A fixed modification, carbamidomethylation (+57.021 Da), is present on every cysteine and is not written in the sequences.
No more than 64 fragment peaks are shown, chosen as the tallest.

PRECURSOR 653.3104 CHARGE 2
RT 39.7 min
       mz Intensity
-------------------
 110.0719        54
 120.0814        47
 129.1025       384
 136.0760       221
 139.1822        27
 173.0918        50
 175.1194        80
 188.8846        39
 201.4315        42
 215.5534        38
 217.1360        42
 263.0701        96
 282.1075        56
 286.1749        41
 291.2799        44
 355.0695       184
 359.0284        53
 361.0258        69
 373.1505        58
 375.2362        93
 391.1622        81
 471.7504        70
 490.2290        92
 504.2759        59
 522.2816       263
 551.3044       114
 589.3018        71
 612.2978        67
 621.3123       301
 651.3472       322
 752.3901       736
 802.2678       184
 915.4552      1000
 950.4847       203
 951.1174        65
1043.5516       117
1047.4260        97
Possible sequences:
1) M[Oxidation]DKYTFELSR 99%
Modified residues: oxidation on M1; Elemental formula: C57H88N14O19S; Precursor error: -0.6 ppm; Explained intensity: 64%; Bond coverage: 7 of 9; Source protein: Vitamin D-binding protein (GC, P02774); Location: 343-352; Stretches of unproven order: M1-D2, L8-S9
Peak identities: 915.4552 = y7, 752.3901 = y6, 651.3472 = y5, 621.3123 = precursor-CH4SO++, 522.2816 = y8++, 136.0760 = Y immonium, 1043.5516 = y8, 263.0701 = b2, 375.2362 = y3, 490.2290 = b4-CH4SO, 391.1622 = b3, 175.1194 = y1, 504.2759 = y4, 373.1505 = b3-H2O, 120.0814 = F immonium

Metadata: Organism of origin: Homo sapiens. Precursors were fragmented using HCD.